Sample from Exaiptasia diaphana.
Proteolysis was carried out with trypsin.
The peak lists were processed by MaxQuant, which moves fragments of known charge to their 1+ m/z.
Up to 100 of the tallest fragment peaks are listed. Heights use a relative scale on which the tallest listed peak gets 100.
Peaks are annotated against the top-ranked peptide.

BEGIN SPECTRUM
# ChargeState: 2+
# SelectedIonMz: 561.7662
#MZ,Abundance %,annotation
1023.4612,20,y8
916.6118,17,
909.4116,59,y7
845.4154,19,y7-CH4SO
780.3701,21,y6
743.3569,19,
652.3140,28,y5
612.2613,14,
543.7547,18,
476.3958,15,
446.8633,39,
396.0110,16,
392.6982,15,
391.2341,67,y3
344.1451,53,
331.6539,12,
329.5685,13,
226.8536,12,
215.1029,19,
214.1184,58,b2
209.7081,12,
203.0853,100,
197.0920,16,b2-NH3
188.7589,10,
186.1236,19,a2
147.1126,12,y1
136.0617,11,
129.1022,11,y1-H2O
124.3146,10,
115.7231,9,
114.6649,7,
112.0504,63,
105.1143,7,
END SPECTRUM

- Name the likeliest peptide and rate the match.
  VNEQNM(ox)PFK (prob. 0.99)

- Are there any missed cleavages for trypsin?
  The peptide contains none.

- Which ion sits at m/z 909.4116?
  What appears at m/z 909.4116 is y7, namely the last 7 residues (EQNMPFK), charge 1+.

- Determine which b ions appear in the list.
  b2.